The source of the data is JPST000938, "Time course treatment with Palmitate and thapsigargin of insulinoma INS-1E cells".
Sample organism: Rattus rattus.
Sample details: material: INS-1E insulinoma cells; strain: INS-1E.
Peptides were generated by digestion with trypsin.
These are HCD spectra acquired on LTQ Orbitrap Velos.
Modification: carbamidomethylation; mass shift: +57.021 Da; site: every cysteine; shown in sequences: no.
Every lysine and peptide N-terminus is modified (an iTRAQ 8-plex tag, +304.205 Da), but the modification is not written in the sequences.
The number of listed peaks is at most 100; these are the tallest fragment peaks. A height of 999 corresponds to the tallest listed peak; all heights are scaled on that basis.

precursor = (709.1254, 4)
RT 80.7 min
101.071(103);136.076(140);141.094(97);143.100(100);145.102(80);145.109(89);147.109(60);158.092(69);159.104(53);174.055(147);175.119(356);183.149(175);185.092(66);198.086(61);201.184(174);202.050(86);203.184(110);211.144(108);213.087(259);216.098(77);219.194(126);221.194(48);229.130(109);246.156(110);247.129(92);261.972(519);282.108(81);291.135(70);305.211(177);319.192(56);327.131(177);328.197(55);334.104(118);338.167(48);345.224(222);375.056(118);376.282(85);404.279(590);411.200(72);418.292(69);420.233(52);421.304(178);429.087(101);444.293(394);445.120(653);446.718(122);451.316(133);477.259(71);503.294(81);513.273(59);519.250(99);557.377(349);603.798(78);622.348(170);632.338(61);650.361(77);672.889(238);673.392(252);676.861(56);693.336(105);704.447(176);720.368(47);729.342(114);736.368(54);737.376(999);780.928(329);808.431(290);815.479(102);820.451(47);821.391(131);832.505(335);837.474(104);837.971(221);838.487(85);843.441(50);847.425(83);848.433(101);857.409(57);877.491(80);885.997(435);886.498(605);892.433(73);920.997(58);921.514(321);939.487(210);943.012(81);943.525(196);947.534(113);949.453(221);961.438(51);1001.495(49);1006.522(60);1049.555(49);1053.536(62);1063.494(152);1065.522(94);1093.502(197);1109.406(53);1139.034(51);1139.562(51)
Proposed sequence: VW[+31.9898]DPDNPLTDRQIDQFLVVAR (90%)
PTMs: dioxidation on W2 | Calculated mass: 2832.4713 Da | Backbone bonds with an ion: 16 of 20 | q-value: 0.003 | Protein: Metastasis-associated gene family, member 2 (Mta2, B2GV01) | Residues: 178-198
Assigned peaks:
ion	m/z
y1	175.119
y2	246.156
y3	345.224
y4	444.293
y5	557.377
y6	704.447
y7	832.505
y8	947.534
y11(2+)	672.889
y13(2+)	780.928
y14(2+)	837.474
y15(2+)	885.997
y16(2+)	943.012
b1	404.279
b2	622.348
b3	737.376
b5	949.453
b6	1063.494
b14(2+)	1001.495
b15(2+)	1065.522
y1-NH3	158.092
y2-NH3	229.130
y3-NH3	328.197
y7-NH3	815.479
y15-NH3(2+)	877.491
a1	376.282
internal PDN	327.131
internal DRQI	513.273
Imm-Q	101.071
intact tag	305.211
y11(2+) iso1	673.392
y15(2+) iso1	886.498